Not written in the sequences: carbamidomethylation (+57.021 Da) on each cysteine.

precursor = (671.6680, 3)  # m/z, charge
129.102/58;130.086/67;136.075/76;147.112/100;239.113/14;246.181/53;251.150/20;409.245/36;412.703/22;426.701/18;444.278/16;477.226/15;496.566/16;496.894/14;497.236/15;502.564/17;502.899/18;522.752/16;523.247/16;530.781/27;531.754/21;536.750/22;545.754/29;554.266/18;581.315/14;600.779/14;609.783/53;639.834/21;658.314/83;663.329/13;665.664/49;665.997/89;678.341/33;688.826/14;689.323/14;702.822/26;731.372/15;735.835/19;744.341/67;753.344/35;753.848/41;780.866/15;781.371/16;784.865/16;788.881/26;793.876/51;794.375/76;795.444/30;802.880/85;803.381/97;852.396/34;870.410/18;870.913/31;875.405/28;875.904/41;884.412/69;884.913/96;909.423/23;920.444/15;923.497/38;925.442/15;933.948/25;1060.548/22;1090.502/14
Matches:
* KREEDGHTHQWTVYVK | 99%
Modifications: none
Elemental formula: C89H133N27O27
Calculated mass: 2011.9864 Da
Precursor mass error: -2.1 ppm
Share of listed intensity explained: 78%
Bonds covered: 10 of 15
Protein: YEATS domain-containing protein 4 (YEATS4, O95619)
Location: 37-52
Measured neutral mass: 2011.982 Da
Residues whose order the peaks leave open: K1-D5, G6-H7
Identified fragments:
129.102/58 y1-H2O;130.086/67 y1-NH3;136.075/76 Imm-Y;147.112/100 y1;239.113/14 internal HT;246.181/53 y2;251.150/20 unassigned;409.245/36 y3;412.703/22 unassigned;426.701/18 b7²⁺;444.278/16 unassigned;477.226/15 b8²⁺;496.566/16 unassigned;496.894/14 unassigned;497.236/15 unassigned;502.564/17 unassigned;502.899/18 unassigned;522.752/16 unassigned;523.247/16 unassigned;530.781/27 y8²⁺;531.754/21 unassigned;536.750/22 b9-H2O²⁺;545.754/29 b9²⁺;554.266/18 unassigned;581.315/14 unassigned;600.779/14 b10-H2O²⁺;609.783/53 b10²⁺;639.834/21 unassigned;658.314/83 b5;663.329/13 unassigned;665.664/49 p-H2O³⁺;665.997/89 p-NH3³⁺;678.341/33 y11²⁺;688.826/14 unassigned;689.323/14 unassigned;702.822/26 b11²⁺;731.372/15 unassigned;735.835/19 unassigned;744.341/67 b12-H2O²⁺;753.344/35 b12²⁺;753.848/41 b12²⁺ 13C;780.866/15 unassigned;781.371/16 unassigned;784.865/16 unassigned;788.881/26 unassigned;793.876/51 b13-H2O²⁺;794.375/76 b13-NH3²⁺;795.444/30 y6;802.880/85 b13²⁺;803.381/97 b13²⁺ 13C;852.396/34 b7;870.410/18 unassigned;870.913/31 unassigned;875.405/28 b14-H2O²⁺;875.904/41 b14-NH3²⁺;884.412/69 b14²⁺;884.913/96 b14²⁺ 13C;909.423/23 unassigned;920.444/15 unassigned;923.497/38 y7;925.442/15 b15-NH3²⁺;933.948/25 b15²⁺;1060.548/22 y8;1090.502/14 b9

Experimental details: Sample from Homo sapiens. Recorded for this sample: run type: fraction series; strain: HEK293; material: cells; dose: 250 µg peptide; fraction: 06. The peptides come from proteins digested with trypsin. The spectra were recorded with HCD fragmentation.